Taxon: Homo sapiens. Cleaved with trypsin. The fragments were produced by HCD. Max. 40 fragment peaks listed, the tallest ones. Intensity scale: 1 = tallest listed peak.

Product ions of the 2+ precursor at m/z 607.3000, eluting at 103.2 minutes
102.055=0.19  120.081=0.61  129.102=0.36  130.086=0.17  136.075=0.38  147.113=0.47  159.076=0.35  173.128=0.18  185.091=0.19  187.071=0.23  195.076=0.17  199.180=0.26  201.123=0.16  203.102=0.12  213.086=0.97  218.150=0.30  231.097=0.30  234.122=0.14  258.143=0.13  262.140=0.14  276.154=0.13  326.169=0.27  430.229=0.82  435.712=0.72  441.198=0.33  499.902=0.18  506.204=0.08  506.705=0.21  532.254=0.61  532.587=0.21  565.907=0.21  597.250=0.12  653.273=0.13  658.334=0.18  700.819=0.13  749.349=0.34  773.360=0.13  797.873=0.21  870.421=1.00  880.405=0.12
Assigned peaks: y1+ (147.113) | y2+ (218.150) | y4+ (430.229) | y6+ (658.334) | y7+ (773.360) | y8+ (870.421) | y8++ (435.712) | b2+ (231.097) | y1-H2O+ (129.102) | y1-NH3+ (130.086) | y2-NH3+ (201.123) | b2-H2O+ (213.086) | b3-H2O+ (326.169) | a1+ (102.055) | a2+ (203.102) | int. N[Deamidated]A-CO (159.076) | int. N[Deamidated]A (187.071) | int. PDID (441.198) | int. PDIDPN[Deamidated] (653.273)
Top hit: ETIPDIDPN[Deamidated]AK (0.99)
Modifications: deamidation on N9
Monoisotopic mass: 1212.5874 Da
Mass error: -1.6 ppm
Explained intensity: 60%
Organism: Homo sapiens
Residues whose order the peaks leave open: E1-T2, I6-D7, P8-N9